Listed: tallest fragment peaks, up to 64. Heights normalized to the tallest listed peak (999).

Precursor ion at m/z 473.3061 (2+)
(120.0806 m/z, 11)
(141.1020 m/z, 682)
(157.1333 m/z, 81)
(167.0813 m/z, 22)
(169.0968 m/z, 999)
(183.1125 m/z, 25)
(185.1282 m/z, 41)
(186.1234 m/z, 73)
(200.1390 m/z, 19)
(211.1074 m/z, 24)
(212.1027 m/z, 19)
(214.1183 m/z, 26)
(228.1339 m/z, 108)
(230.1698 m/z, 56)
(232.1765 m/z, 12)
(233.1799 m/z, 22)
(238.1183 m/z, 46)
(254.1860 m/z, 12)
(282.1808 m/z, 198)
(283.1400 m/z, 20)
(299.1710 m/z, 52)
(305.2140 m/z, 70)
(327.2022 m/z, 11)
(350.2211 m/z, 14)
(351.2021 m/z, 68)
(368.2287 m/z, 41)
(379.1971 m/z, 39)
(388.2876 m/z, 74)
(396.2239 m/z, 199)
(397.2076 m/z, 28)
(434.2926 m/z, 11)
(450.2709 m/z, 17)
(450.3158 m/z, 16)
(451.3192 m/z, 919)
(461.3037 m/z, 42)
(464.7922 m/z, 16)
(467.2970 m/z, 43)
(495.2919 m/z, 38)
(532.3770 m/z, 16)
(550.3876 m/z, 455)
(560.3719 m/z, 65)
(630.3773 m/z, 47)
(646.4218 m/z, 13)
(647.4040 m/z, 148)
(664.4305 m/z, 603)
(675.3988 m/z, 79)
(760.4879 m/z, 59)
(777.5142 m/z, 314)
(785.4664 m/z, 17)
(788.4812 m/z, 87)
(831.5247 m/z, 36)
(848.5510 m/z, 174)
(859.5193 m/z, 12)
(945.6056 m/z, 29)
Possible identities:
- APLGGVK(+304.21), probability 60%
Measured neutral mass: 944.598 Da
Annotated peaks: y1 451.32; y2 550.39; y4 664.43; y5 777.51; b2 169.10; b3 282.18; b5 396.22; b6 495.29; y1-NH3 434.29; y2-H2O 532.38; y4-H2O 646.42; y4-NH3 647.40; y5-NH3 760.49; a2 141.10; a3 254.19; a5 368.23; a6 467.30; precursor-NH3²⁺ 464.79; precursor 945.61; int GGV 214.12; int LGG 228.13; int LGGV 327.20; tag ion 305.21

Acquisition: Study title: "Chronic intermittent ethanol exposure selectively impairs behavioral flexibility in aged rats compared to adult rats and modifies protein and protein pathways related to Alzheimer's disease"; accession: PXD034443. Organism of origin: Rattus norvegicus. The digesting enzyme was trypsin. MS/MS acquired on Q Exactive HF.